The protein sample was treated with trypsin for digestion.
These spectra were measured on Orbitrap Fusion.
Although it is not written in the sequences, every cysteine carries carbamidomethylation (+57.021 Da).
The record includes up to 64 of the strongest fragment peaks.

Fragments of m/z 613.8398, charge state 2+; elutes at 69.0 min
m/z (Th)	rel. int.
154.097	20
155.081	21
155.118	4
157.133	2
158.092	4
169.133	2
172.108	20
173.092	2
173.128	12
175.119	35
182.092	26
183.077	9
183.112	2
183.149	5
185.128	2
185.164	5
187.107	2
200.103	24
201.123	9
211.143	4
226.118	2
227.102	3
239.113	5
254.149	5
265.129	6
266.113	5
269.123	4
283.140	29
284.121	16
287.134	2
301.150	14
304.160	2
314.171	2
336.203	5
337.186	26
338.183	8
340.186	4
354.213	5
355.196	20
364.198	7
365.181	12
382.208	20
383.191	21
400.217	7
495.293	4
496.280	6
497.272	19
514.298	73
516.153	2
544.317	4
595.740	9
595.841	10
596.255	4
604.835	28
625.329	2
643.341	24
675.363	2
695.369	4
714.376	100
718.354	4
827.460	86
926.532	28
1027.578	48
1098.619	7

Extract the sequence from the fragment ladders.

Precursor m/z 613.8398, charge 2+, neutral mass 1225.665 Da.

y ions read from the C-terminal end; the starting point is water plus a proton (19.018):
y1 175.119: +156.101 = R
y2 304.160: +129.041 = E
y4 514.298: +210.138 = a gap (could be L/I + P, in either order)
y5 643.341: +129.043 = E
y6 714.376: +71.035 = A
y7 827.460: +113.084 = L/I
y8 926.532: +99.072 = V
y9 1027.578: +101.046 = T
y10 1098.619: +71.041 = A
Difference between MH+ and the last y ion: 128.05 = Q

Beginning at a proton (1.007), read the b ions from the N-terminus:
b2 200.103: +199.096 = a gap (could be A + Q, in either order)
b3 301.150: +101.047 = T
b4 400.217: +99.067 = V

What the steps support is QATVLAE<gap 210.138>ER; they leave the rest open. Any L could be I.

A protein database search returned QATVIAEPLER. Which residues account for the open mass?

The gap of 210.138 is PL, calculated 210.137.
Peptide mass: 1225.667 Da (calculated).

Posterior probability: 99%
Identified fragments:
y1 175.12
y2 304.16
y4 514.30
y5 643.34
y6 714.38
y7 827.46
y8 926.53
y9 1027.58
y10 1098.62
b2 200.10
b3 301.15
b4 400.22
y1-NH3 158.09
y2-NH3 287.13
y4-NH3 497.27
y5-H2O 625.33
b2-H2O 182.09
b2-NH3 183.08
b3-H2O 283.14
b3-NH3 284.12
b4-H2O 382.21
b4-NH3 383.19
b5-H2O 495.29
b5-NH3 496.28
b7-H2O 695.37
a2 172.11
precursor-H2O++ 604.84
int AT-H2O 155.08
int IA-CO 157.13
int AT 173.09
int TV-CO 173.13
int TV-H2O 183.11
int PL-CO 183.15
int IA 185.13
int TV 201.12
int PL 211.14
int EP 227.10
int IAE 314.17
int EPL 340.19